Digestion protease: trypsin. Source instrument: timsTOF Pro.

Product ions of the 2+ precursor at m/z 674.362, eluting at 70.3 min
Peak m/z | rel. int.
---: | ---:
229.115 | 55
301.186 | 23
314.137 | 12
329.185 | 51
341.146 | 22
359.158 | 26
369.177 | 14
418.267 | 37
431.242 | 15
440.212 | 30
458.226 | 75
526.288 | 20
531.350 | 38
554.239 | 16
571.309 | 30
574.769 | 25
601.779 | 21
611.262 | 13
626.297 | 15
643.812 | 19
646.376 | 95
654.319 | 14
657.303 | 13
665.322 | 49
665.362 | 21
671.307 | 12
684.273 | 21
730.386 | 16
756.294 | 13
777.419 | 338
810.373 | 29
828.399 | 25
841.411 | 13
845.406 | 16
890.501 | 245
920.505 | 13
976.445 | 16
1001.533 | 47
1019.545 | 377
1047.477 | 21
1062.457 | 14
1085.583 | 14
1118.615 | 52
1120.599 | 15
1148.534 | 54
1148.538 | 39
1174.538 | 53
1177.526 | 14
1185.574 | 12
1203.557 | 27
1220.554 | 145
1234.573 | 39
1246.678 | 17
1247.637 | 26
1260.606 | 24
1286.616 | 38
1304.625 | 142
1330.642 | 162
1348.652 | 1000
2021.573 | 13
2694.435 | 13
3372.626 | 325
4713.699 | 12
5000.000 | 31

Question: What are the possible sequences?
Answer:
1) TGAVEIMDLSALK - 0.99

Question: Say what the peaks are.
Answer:
ion	m/z
y9+	1019.55
y7+	777.42
y8+	890.50
y6+	646.38
b5+	458.23
y10+	1118.62
b4+	329.19
y9-H2O+	1001.53
y5+	531.35
y4+	418.27
b6+	571.31
b5-H2O+	440.21
a4+	301.19
parent-H2O++	665.36
y12+	1246.68

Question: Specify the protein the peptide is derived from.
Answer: IF rod domain-containing protein (EDS130_LOCUS8602, A0A813XW42, Adineta ricciae), residues 302 to 314; the same sequence is also encoded elsewhere (other genes: 5).